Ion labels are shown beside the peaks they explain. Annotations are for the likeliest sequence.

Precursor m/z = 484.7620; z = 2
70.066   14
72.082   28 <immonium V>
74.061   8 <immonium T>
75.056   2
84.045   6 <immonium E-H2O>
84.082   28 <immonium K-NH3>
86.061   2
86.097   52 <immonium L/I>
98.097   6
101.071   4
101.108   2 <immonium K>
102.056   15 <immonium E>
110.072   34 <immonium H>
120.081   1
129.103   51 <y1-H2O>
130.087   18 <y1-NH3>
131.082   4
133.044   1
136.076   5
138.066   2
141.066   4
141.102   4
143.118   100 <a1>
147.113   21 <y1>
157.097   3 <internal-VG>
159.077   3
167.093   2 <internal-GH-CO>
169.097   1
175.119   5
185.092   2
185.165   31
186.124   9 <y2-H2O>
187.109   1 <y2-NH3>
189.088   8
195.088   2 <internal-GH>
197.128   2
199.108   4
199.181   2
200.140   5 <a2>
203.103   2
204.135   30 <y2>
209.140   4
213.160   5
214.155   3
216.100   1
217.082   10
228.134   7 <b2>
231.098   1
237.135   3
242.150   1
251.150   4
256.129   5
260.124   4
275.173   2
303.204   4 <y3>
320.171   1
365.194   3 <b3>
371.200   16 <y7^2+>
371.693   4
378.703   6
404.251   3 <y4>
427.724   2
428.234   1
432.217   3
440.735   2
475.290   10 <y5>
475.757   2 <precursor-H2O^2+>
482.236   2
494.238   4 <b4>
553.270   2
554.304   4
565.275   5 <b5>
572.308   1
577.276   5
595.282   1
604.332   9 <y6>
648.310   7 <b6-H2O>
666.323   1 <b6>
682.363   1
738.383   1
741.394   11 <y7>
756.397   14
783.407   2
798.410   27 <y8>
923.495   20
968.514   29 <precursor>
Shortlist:
  (cam)-LGHEATVGK | 0.90
Formula: C41H69N13O14
Error: +0.8 ppm
Intensity explained: 71%
Bonds covered: 8 of 8
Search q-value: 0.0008
Protein match: ATP-citrate synthase (Acly, Q91V92)
Location: 89-97

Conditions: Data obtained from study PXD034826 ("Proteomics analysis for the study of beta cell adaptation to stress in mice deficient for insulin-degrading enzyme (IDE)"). The analysed material came from Mus musculus. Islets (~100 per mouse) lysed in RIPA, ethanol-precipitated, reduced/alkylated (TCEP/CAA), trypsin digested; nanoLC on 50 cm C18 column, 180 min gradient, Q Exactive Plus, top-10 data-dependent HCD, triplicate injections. Sample conditions: strain: NOD; material: pancreatic islets. Proteolysis: trypsin. The software merged each recognised isotope cluster into one peak at charge 1.